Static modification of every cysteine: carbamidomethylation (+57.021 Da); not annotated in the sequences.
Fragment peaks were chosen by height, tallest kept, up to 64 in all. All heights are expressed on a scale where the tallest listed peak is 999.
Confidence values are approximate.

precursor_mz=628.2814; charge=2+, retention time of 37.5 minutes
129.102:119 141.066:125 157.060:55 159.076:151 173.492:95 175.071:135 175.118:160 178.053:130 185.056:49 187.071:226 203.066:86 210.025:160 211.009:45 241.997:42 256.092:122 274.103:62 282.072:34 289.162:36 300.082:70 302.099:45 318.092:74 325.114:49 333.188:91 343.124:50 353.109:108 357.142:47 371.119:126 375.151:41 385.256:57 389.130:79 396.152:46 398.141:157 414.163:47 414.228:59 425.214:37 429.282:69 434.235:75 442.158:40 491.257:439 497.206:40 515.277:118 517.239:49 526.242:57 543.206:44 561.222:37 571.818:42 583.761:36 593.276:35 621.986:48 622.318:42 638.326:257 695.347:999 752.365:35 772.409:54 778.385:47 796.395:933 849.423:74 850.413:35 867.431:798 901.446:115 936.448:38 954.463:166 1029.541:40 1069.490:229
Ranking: {"ADN(deam)SATGFGTGTR": 0.99}
PTMs: deamidation on N3
Chemical formula: C50H78N16O22
Calculated monoisotopic mass: 1254.5477 Da
Explained intensity: 71%
Backbone bonds with an ion: 10 of 12
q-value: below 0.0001
Source protein: Aminopeptidase N (Anpep, P97449)
Residues: 922-934
Species: Mus musculus
Observed mass: 1254.548 Da
Peak labels:
129.102 119 ?
141.066 125 ?
157.060 55 ?
159.076 151 a_2
173.492 95 ?
175.071 135 int N(deam)S-CO
175.118 160 y_1
178.053 130 ?
185.056 49 int N(deam)S-H2O
187.071 226 b_2
203.066 86 int N(deam)S
210.025 160 ?
211.009 45 ?
241.997 42 ?
256.092 122 ?
274.103 62 a_3
282.072 34 ?
289.162 36 ?
300.082 70 int DN(deam)S-H2O
302.099 45 b_3
318.092 74 int DN(deam)S
325.114 49 ?
333.188 91 y_3
343.124 50 ?
353.109 108 ?
357.142 47 ?
371.119 126 b_4-H2O
375.151 41 int N(deam)SAT
385.256 57 ?
389.130 79 b_4
396.152 46 ?
398.141 157 ?
414.163 47 ?
414.228 59 ?
425.214 37 y_9-H2O^2
429.282 69 ?
434.235 75 y_4
442.158 40 b_5-H2O
491.257 439 y_5
497.206 40 ?
515.277 118 ?
517.239 49 ?
526.242 57 y_11-H2O^2
543.206 44 b_6-H2O
561.222 37 ?
571.818 42 ?
583.761 36 y_12-H2O^2
593.276 35 ?
621.986 48 ?
622.318 42 ?
638.326 257 y_6
695.347 999 y_7
752.365 35 ?
772.409 54 ?
778.385 47 y_8-H2O
796.395 933 y_8
849.423 74 y_9-H2O
850.413 35 ?
867.431 798 y_9
901.446 115 ?
936.448 38 y_10-H2O
954.463 166 y_10
1029.541 40 ?
1069.490 229 y_11

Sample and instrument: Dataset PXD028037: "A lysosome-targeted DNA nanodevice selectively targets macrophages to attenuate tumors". Sample: Mus musculus. The enzyme used for digestion was trypsin. MS2 spectra: HCD, acquired on Orbitrap Fusion Lumos.